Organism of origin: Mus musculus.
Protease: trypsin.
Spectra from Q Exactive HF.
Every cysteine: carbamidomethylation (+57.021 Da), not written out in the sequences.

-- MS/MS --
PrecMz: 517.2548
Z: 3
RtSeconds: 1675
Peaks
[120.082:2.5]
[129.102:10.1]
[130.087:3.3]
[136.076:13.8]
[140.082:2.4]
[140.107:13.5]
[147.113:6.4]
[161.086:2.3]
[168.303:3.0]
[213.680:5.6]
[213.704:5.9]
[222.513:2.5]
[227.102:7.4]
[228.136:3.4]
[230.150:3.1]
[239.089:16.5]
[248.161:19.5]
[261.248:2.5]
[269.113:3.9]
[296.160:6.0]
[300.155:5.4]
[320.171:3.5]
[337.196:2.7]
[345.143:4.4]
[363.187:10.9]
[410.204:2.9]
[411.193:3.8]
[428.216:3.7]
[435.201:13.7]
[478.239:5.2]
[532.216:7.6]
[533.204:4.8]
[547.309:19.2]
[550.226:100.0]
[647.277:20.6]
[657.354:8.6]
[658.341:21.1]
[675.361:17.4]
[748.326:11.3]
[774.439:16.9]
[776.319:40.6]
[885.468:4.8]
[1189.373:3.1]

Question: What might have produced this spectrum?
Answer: RYDDPEVQK(+56.03)DTK - 90%

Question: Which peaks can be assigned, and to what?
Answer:
* 129.102 = y1-H2O
* 130.087 = y1-NH3
* 136.076 = imm. Y
* 147.113 = y1
* 227.102 = int(PE)
* 228.136 = int(VQ)
* 230.150 = y2-H2O
* 248.161 = y2
* 300.155 = int(K(+56.03)D)
* 320.171 = b2
* 363.187 = y3
* 428.216 = int(QK(+56.03)D)
* 435.201 = b3
* 532.216 = b4-H2O
* 533.204 = b4-NH3
* 547.309 = y4
* 550.226 = b4
* 647.277 = b5
* 657.354 = y5-H2O
* 658.341 = y5-NH3
* 675.361 = y5
* 748.326 = a6
* 774.439 = y6
* 776.319 = b6
* 885.468 = y7-H2O

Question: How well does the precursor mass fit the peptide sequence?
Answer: The error is +0.4 ppm relative to the theoretical m/z of 517.2546.

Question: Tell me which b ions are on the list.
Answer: b2, b3, b4, b5 and b6.